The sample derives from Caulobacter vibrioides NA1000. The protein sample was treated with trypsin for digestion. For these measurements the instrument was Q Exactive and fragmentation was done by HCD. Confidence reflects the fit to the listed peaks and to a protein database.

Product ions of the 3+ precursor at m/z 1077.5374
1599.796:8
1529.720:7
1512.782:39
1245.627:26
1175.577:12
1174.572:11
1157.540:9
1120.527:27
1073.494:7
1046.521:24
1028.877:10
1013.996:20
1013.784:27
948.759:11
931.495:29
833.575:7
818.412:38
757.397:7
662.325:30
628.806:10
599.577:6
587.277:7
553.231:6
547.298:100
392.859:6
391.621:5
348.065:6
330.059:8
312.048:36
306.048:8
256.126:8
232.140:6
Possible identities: {"TLSGNNPFNGATVMNLSPAVAQDLGVDPFAGR": "90%"}
Mods: none
Molecular formula: C140H220N40O46S
Matched intensity: 57%
Bonds covered: 11 of 31
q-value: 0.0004
Protein match: DegP/HtrA-family serine protease (CCNA_01341, A0A0H3C696)
Neutral mass: 3229.590 Da
Peaks accounted for: y5 at 547.298, y15 at 1512.782, y8 at 818.412, y6 at 662.325, y9 at 931.495, y12 at 1245.627, y10 at 1046.521, y16 at 1599.796, internal-SPA at 256.126, b6 at 587.277, b11 at 1073.494, y2 at 232.140